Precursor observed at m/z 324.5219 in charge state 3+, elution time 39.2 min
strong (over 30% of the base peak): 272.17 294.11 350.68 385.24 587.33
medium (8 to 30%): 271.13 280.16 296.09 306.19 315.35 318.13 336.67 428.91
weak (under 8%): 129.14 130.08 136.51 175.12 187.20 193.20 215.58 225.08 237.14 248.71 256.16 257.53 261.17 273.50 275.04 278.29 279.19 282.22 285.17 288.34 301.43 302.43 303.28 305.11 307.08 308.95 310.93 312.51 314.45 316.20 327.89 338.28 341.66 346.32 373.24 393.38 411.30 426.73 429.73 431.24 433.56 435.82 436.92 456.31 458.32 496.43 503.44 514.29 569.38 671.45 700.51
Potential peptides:
* TKDIEIPR (confident)
PTMs: none
Calculated mass: 970.5447 Da
Share of listed intensity explained: 51%
Protein: Ribosome maturation factor RimP (rimP, A6QGG5)
Taxon: Staphylococcus aureus
Order taken from the database: T1-I4
Peak annotations: 175.12 (y1) | 272.17 (y2) | 385.24 (y3) | 514.29 (y4) | 458.32 (b4) | 587.33 (b5) | 294.11 (b5++) | 700.51 (b6) | 350.68 (b6++)

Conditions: The analysed material came from Staphylococcus aureus subsp. aureus str. Newman. Peptides were produced with trypsin as the protease. Fragmented by CID. MS2 resolution: low (0.5 m/z tolerance).